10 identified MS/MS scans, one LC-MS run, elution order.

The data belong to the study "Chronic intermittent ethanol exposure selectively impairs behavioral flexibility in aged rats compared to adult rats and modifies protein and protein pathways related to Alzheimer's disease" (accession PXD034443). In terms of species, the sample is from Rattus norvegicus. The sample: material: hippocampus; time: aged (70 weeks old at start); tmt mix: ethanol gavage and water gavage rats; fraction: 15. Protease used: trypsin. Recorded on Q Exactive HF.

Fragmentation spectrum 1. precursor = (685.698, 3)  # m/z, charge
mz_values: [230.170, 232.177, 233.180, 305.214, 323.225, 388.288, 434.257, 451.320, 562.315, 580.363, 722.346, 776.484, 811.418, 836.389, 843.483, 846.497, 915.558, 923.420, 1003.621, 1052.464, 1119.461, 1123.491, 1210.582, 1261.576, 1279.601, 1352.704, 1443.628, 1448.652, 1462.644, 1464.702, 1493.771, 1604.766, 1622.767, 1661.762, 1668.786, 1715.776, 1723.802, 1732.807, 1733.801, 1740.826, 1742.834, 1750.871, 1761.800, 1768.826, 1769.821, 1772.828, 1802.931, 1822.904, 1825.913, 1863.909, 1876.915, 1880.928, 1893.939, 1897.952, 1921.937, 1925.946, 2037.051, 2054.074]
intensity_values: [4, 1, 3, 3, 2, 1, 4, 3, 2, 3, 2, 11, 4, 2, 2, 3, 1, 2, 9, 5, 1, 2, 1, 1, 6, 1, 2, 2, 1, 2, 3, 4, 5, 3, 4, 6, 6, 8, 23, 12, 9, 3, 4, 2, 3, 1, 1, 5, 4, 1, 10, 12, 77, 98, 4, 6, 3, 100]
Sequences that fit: {"[TMTpro]-EQC[Carbamidomethyl]NSEARPVEK[TMTpro]": 0.90}
PTMs: a TMTpro tag on the N-terminus, carbamidomethylation on C3 and a TMTpro tag on K12; Bond coverage: 10 of 11; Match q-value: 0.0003; Stretches of unproven order: P9-V10
Marked peaks: 451.320 [y1+] | 580.363 [y2+] | 776.484 [y4+] | 1003.621 [y6+] | 1493.771 [y10+] | 811.418 [y11++] | 434.257 [b1+] | 562.315 [b2+] | 722.346 [b3+] | 836.389 [b4+] | 923.420 [b5+] | 1052.464 [b6+] | 1123.491 [b7+] | 1279.601 [b8+] | 1604.766 [b11+] | 915.558 [y5-NH3+] | 305.214 [tag ion]

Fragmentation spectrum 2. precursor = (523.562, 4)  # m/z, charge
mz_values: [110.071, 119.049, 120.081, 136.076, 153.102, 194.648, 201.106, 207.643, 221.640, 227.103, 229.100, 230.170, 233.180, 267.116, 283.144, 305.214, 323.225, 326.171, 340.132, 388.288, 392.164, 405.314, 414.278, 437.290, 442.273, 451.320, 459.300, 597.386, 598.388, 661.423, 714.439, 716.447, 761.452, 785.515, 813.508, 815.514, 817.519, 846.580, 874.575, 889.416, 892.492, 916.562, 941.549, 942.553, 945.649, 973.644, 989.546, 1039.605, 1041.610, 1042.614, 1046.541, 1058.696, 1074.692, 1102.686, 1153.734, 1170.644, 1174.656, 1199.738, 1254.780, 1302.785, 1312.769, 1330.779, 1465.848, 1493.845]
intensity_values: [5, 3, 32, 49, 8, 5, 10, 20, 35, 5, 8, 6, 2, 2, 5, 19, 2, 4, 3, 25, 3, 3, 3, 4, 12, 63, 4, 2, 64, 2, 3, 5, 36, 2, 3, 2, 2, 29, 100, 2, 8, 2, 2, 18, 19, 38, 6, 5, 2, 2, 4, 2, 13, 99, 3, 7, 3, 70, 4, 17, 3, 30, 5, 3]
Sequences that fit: {"[TMTpro]-HK[TMTpro]VEPMYFK[TMTpro]": 0.99}
PTMs: a TMTpro tag on the N-terminus, a TMTpro tag on K2 and a TMTpro tag on K9; Bond coverage: 8 of 8; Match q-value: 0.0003; Stretches of unproven order: none
Marked peaks: 451.320 [y1+] | 598.388 [y2+] | 761.452 [y3+] | 892.492 [y4+] | 989.546 [y5+] | 442.273 [b1+] | 221.640 [b1++] | 874.575 [b2+] | 973.644 [b3+] | 1102.686 [b4+] | 1199.738 [b5+] | 1330.779 [b6+] | 1493.845 [b7+] | 1312.769 [b6-H2O+] | 414.278 [a1+] | 846.580 [a2+] | 945.649 [a3+] | 1074.692 [a4+] | 1302.785 [a6+] | 1465.848 [a7+] | 201.106 [int. PM-CO] | 227.103 [int. EP] | 229.100 [int. PM] | 326.171 [int. VEP] | 392.164 [int. PMY] | 661.423 [int. K[TMTpro]VE] | 110.071 [imm(H)] | 120.081 [imm(F)] | 136.076 [imm(Y)] | 305.214 [tag ion]

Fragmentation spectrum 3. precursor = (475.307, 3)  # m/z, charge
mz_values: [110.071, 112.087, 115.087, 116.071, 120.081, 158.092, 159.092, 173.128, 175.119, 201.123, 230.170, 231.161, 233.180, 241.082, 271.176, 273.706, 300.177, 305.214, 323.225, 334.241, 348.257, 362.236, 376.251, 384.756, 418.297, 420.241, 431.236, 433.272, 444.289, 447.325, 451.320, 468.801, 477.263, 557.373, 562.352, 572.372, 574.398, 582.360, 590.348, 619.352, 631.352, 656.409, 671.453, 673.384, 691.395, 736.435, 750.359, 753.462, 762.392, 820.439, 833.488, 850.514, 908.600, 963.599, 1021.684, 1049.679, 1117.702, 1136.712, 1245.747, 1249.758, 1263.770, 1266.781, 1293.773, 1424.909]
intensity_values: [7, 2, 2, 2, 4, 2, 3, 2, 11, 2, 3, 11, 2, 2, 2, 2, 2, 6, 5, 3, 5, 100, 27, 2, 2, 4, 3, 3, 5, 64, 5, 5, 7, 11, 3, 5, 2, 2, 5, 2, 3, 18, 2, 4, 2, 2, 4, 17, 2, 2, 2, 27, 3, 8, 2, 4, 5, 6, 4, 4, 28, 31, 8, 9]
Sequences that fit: {"[TMTpro]-RLPPPAISLR": 0.99}
PTMs: a TMTpro tag on the N-terminus; Bond coverage: 8 of 9; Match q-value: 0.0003; Stretches of unproven order: P5-A6
Marked peaks: 175.119 [y1+] | 656.409 [y6+] | 753.462 [y7+] | 850.514 [y8+] | 963.599 [y9+] | 231.161 [b1++] | 574.398 [b2+] | 671.453 [b3+] | 384.756 [b4++] | 468.801 [b6++] | 1049.679 [b7+] | 1136.712 [b8+] | 158.092 [y1-NH3+] | 271.176 [y2-NH3+] | 736.435 [y7-NH3+] | 833.488 [y8-NH3+] | 557.373 [b2-NH3+] | 1021.684 [a7+] | 112.087 [imm(R-NH3)] | 305.214 [tag ion]

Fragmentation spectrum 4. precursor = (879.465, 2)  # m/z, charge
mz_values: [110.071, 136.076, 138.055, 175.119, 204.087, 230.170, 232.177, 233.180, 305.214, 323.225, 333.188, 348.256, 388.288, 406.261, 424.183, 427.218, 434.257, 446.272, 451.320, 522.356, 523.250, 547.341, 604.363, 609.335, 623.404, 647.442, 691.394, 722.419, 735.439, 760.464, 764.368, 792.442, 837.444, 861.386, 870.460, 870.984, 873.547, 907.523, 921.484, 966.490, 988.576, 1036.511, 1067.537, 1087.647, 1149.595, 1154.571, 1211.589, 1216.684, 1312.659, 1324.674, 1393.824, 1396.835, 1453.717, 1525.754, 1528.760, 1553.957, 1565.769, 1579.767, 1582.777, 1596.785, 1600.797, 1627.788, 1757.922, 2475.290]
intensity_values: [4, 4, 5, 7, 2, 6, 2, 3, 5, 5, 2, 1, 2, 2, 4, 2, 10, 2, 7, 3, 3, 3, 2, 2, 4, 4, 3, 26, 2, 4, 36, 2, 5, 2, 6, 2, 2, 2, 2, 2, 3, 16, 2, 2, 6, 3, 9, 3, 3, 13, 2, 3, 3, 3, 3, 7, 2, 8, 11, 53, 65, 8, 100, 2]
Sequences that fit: {"[TMTpro]-ELGSTEDIYLASR": 0.99}
PTMs: a TMTpro tag on the N-terminus; Bond coverage: 11 of 12; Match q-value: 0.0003; Stretches of unproven order: A11-S12
Marked peaks: 175.119 [y1+] | 333.188 [y3+] | 446.272 [y4+] | 609.335 [y5+] | 722.419 [y6+] | 837.444 [y7+] | 966.490 [y8+] | 1067.537 [y9+] | 1154.571 [y10+] | 1211.589 [y11+] | 1324.674 [y12+] | 434.257 [b1+] | 547.341 [b2+] | 604.363 [b3+] | 691.394 [b4+] | 792.442 [b5+] | 921.484 [b6+] | 1036.511 [b7+] | 1149.595 [b8+] | 1312.659 [b9+] | 406.261 [a1+] | 870.460 [precursor-H2O++] | 1757.922 [precursor+] | 136.076 [imm(Y)] | 305.214 [tag ion]

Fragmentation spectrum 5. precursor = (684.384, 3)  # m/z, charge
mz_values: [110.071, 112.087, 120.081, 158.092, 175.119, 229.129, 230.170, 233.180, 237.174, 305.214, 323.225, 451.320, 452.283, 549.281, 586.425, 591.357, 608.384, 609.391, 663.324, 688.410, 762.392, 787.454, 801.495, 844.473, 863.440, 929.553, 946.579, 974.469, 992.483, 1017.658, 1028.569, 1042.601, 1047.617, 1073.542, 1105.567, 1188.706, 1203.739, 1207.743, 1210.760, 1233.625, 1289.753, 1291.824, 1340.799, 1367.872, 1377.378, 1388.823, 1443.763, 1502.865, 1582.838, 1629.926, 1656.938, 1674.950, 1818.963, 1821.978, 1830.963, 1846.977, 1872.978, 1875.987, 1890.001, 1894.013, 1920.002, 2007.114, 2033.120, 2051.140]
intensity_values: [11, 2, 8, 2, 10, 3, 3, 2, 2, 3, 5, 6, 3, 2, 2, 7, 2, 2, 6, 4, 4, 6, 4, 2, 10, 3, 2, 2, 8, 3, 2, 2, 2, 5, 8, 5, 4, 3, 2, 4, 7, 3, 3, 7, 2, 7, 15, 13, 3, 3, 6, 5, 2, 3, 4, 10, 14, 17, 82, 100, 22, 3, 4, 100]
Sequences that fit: {"[TMTpro]-FRPLQLETVNATMAR": 0.99}
PTMs: a TMTpro tag on the N-terminus; Bond coverage: 12 of 14; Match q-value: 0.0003; Stretches of unproven order: P3-L4, M13-A14
Marked peaks: 175.119 [y1+] | 549.281 [y5+] | 663.324 [y6+] | 762.392 [y7+] | 863.440 [y8+] | 992.483 [y9+] | 1105.567 [y10+] | 1233.625 [y11+] | 1443.763 [y13+] | 452.283 [b1+] | 608.384 [b2+] | 946.579 [b5+] | 1188.706 [b7+] | 1289.753 [b8+] | 1388.823 [b9+] | 1502.865 [b10+] | 787.454 [b11++] | 1674.950 [b12+] | 158.092 [y1-NH3+] | 229.129 [y2-NH3+] | 974.469 [y9-H2O+] | 1582.838 [y14-NH3+] | 591.357 [b2-NH3+] | 688.410 [b3-NH3+] | 801.495 [b4-NH3+] | 929.553 [b5-NH3+] | 1656.938 [b12-H2O+] | 2051.140 [precursor+] | 112.087 [imm(R-NH3)] | 120.081 [imm(F)] | 305.214 [tag ion]

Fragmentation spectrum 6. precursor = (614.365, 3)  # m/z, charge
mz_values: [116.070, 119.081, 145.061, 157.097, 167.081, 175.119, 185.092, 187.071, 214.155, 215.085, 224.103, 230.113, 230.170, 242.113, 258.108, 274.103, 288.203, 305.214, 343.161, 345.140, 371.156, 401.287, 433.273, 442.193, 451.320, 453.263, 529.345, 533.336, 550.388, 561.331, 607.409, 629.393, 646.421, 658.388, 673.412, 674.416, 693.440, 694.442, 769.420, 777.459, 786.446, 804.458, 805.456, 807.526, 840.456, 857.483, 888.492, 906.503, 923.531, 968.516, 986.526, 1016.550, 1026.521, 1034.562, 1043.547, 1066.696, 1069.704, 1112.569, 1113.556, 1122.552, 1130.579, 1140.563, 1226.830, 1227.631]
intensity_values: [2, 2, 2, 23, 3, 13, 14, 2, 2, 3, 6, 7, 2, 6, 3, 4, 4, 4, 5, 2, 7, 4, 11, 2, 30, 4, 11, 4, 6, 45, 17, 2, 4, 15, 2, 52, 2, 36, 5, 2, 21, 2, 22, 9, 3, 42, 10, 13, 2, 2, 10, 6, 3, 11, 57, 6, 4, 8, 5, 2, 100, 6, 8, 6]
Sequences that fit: {"[TMTpro]-QQLMTQISGVK[TMTpro]": 0.99}
PTMs: a TMTpro tag on the N-terminus and a TMTpro tag on K11; Bond coverage: 10 of 10; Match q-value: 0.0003; Stretches of unproven order: none
Marked peaks: 451.320 [y1+] | 550.388 [y2+] | 607.409 [y3+] | 694.442 [y4+] | 807.526 [y5+] | 433.273 [b1+] | 561.331 [b2+] | 674.416 [b3+] | 805.456 [b4+] | 906.503 [b5+] | 1034.562 [b6+] | 888.492 [b5-H2O+] | 1016.550 [b6-H2O+] | 533.336 [a2+] | 646.421 [a3+] | 777.459 [a4+] | 305.214 [tag ion]

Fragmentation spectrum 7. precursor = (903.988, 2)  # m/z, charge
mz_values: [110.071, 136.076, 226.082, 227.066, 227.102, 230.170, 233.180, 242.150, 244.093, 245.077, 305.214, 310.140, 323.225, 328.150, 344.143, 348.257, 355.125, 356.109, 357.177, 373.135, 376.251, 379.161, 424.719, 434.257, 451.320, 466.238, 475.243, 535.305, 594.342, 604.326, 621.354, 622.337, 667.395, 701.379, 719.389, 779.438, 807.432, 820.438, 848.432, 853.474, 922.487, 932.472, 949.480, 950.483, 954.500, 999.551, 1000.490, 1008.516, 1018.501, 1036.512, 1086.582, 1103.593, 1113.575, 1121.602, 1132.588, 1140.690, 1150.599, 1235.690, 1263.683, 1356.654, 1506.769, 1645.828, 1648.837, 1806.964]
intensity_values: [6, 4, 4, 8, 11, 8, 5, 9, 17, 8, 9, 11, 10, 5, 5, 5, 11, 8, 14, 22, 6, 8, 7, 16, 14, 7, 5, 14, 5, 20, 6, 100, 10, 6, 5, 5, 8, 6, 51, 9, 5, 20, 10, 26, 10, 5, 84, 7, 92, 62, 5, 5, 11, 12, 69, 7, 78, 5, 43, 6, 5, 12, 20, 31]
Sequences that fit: {"[TMTpro]-ATGSWFWTDK[TMTpro]": 0.90}
PTMs: a TMTpro tag on the N-terminus and a TMTpro tag on K10; Bond coverage: 6 of 9; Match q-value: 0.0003; Stretches of unproven order: T2-S4, T8-D9
Marked peaks: 451.320 [y1+] | 667.395 [y3+] | 853.474 [y4+] | 376.251 [b1+] | 621.354 [b4+] | 807.432 [b5+] | 954.500 [b6+] | 1356.654 [b9+] | 348.257 [a1+] | 779.438 [a5+] | 1806.964 [precursor+] | 305.214 [tag ion]

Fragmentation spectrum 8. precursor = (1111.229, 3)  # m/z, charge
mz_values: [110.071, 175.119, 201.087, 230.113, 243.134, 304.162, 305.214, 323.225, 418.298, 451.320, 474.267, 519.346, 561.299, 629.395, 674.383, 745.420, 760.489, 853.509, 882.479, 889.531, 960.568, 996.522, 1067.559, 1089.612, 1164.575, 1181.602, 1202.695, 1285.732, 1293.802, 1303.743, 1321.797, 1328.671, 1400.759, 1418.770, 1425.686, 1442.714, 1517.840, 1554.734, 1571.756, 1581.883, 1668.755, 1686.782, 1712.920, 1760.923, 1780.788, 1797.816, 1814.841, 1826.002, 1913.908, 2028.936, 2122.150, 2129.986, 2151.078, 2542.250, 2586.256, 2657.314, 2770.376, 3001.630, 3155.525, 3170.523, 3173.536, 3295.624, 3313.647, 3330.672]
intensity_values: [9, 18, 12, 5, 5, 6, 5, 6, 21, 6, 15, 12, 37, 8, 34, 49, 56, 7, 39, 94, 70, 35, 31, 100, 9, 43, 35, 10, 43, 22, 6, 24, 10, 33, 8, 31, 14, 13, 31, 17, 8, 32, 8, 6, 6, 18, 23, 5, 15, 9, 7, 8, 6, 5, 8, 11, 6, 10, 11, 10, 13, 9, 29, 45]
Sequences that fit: {"[TMTpro]-LTQLEAELTDVQDENFNANHALSGLER": 0.99}
PTMs: a TMTpro tag on the N-terminus; Bond coverage: 24 of 26; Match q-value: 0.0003; Stretches of unproven order: Q3-L4, G24-L25
Marked peaks: 175.119 [y1+] | 304.162 [y2+] | 474.267 [y4+] | 561.299 [y5+] | 674.383 [y6+] | 745.420 [y7+] | 882.479 [y8+] | 996.522 [y9+] | 1067.559 [y10+] | 1181.602 [y11+] | 1328.671 [y12+] | 1442.714 [y13+] | 1571.756 [y14+] | 1686.782 [y15+] | 1814.841 [y16+] | 1913.908 [y17+] | 2028.936 [y18+] | 2129.986 [y19+] | 418.298 [b1+] | 519.346 [b2+] | 760.489 [b4+] | 889.531 [b5+] | 960.568 [b6+] | 1089.612 [b7+] | 1202.695 [b8+] | 1303.743 [b9+] | 1418.770 [b10+] | 1517.840 [b11+] | 1760.923 [b13+] | 2151.078 [b16+] | 1164.575 [y11-NH3+] | 1425.686 [y13-NH3+] | 1554.734 [y14-NH3+] | 1797.816 [y16-NH3+] | 629.395 [b3-H2O+] | 1285.732 [b9-H2O+] | 1400.759 [b10-H2O+] | 201.087 [int. EA] | 230.113 [int. TQ] | 243.134 [int. LE] | 110.071 [imm(H)] | 305.214 [tag ion]

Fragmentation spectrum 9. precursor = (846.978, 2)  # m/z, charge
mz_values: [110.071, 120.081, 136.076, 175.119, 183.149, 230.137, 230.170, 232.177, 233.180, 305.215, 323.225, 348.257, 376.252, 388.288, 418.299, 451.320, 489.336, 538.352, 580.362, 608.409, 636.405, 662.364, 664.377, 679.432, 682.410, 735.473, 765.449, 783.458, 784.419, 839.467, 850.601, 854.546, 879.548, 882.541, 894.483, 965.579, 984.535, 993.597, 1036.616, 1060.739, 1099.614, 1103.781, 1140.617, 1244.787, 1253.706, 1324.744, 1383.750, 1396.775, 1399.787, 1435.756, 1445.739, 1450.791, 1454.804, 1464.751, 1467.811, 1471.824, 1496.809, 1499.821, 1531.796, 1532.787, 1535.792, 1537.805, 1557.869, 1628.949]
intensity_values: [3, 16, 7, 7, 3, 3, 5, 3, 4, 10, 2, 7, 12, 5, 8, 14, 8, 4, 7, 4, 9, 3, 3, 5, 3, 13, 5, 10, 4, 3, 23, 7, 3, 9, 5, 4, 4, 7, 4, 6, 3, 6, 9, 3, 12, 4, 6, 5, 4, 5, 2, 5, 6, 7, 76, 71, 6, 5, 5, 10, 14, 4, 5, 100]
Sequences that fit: {"[TMTpro]-ALFVFM[Oxidation]ALSFAR": 0.90}
PTMs: a TMTpro tag on the N-terminus and oxidation on M6; Bond coverage: 7 of 11; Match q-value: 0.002; Stretches of unproven order: A7-A11
Marked peaks: 175.119 [y1+] | 664.377 [y6+] | 376.252 [b1+] | 489.336 [b2+] | 636.405 [b3+] | 735.473 [b4+] | 882.541 [b5+] | 894.483 [y8-CH4SO+] | 1140.617 [y10-CH4SO+] | 1253.706 [y11-CH4SO+] | 965.579 [b6-CH4SO+] | 1036.616 [b7-CH4SO+] | 348.257 [a1+] | 608.409 [a3+] | 854.546 [a5+] | 120.081 [imm(F)] | 305.215 [tag ion]

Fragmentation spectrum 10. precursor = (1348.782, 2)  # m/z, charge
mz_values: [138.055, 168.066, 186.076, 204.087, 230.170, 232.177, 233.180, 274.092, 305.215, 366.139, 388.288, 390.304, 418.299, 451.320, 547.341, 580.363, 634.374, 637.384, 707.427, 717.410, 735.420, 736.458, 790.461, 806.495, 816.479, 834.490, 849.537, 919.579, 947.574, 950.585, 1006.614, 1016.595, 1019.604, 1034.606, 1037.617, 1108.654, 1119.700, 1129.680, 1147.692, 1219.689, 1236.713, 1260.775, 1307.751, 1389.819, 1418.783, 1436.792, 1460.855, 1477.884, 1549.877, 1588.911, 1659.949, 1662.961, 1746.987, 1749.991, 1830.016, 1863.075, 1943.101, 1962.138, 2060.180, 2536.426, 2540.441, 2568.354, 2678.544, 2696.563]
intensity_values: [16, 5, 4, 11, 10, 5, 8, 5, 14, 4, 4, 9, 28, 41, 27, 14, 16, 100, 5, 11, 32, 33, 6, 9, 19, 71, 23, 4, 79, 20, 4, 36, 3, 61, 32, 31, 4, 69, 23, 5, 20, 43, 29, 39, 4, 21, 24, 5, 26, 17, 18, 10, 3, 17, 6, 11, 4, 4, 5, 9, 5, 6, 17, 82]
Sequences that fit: {"[TMTpro]-LESTVLSILEAQASTLVGEK[TMTpro]": 0.99}
PTMs: a TMTpro tag on the N-terminus and a TMTpro tag on K20; Bond coverage: 19 of 19; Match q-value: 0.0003; Stretches of unproven order: none
Marked peaks: 451.320 [y1+] | 580.363 [y2+] | 637.384 [y3+] | 736.458 [y4+] | 849.537 [y5+] | 950.585 [y6+] | 1037.617 [y7+] | 1108.654 [y8+] | 1236.713 [y9+] | 1307.751 [y10+] | 1436.792 [y11+] | 1549.877 [y12+] | 1662.961 [y13+] | 1749.991 [y14+] | 1863.075 [y15+] | 1962.138 [y16+] | 418.299 [b1+] | 547.341 [b2+] | 634.374 [b3+] | 735.420 [b4+] | 834.490 [b5+] | 947.574 [b6+] | 1034.606 [b7+] | 1147.692 [b8+] | 1260.775 [b9+] | 1389.819 [b10+] | 1460.855 [b11+] | 1588.911 [b12+] | 1659.949 [b13+] | 1746.987 [b14+] | 2060.180 [b17+] | 1019.604 [y7-H2O+] | 1219.689 [y9-NH3+] | 1418.783 [y11-H2O+] | 717.410 [b4-H2O+] | 816.479 [b5-H2O+] | 1016.595 [b7-H2O+] | 1129.680 [b8-H2O+] | 1830.016 [b15-H2O+] | 1943.101 [b16-H2O+] | 390.304 [a1+] | 707.427 [a4+] | 806.495 [a5+] | 919.579 [a6+] | 1006.614 [a7+] | 1119.700 [a8+] | 2696.563 [precursor+] | 305.215 [tag ion]